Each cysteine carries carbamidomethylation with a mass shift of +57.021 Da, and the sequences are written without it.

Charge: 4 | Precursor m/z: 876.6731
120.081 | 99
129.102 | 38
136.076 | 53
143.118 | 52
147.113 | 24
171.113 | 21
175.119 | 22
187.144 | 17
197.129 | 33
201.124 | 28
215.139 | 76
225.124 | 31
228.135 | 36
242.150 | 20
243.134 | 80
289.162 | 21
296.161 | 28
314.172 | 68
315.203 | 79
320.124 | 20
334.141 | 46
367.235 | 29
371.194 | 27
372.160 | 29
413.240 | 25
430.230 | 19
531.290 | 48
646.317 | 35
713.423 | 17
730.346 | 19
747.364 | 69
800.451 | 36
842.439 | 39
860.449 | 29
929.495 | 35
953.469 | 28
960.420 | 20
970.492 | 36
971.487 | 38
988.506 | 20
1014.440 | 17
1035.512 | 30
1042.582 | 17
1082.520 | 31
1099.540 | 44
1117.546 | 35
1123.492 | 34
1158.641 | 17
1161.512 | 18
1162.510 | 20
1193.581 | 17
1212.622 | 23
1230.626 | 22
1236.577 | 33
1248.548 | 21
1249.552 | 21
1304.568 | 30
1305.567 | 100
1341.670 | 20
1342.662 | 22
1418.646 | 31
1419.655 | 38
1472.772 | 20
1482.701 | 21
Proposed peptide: no peptide assigned
Precursor neutral mass: 3502.663 Da

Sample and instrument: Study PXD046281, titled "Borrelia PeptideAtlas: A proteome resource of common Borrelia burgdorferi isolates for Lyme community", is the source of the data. Sample origin: Borreliella burgdorferi. Recorded for this sample: run type: fraction series; strain: B31-5A4; extract: total proteome, high pH reversed-phase fractionation; fraction: fraction 14.